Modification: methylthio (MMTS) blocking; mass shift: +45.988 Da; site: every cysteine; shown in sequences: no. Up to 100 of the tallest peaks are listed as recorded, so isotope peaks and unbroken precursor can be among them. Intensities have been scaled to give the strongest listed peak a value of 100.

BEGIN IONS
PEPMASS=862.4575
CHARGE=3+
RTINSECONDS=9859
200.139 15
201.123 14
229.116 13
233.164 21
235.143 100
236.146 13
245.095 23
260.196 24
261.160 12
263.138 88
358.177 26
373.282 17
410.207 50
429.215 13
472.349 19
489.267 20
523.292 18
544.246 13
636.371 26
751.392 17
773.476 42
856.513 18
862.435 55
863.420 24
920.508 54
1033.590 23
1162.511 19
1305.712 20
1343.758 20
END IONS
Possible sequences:
1. YVFLLDPM[Oxidation]LATGGSAIM[Oxidation]ATEVLIK 0.99
Chemical formula: C118H193N25O35S2; Error: -1.0 ppm; Intensity explained: 82%; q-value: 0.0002; Species: Saccharomyces cerevisiae; Observed mass: 2584.351 Da; Stretches of unproven order: Y1-V2, P7-T11, G12-A15, A18-E20, I23-K24
Identified fragments: 260.196 is y2; 373.282 is y3; 472.349 is y4; 773.476 is y7; 920.508 is y8; 1033.590 is y9; 1305.712 is y13; 263.138 is b2; 410.207 is b3; 523.292 is b4; 636.371 is b5; 751.392 is b6; 856.513 is y8-64; 235.143 is a2; 201.123 is internal LD-28; 229.116 is internal LD; 233.164 is internal FL-28; 245.095 is internal PM[Oxidation]; 261.160 is internal FL; 358.177 is internal PM[Oxidation]L; 429.215 is internal PM[Oxidation]LA; 489.267 is internal FLLD; 236.146 is a2 M+1

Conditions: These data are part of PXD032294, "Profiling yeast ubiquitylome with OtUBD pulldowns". Derived from Saccharomyces cerevisiae. Sample details: material: whole cell lysate, affinity pulldown eluate; medium: YPD; time: mid-exponential phase. Proteolysis was carried out with trypsin. Recorded on Q Exactive.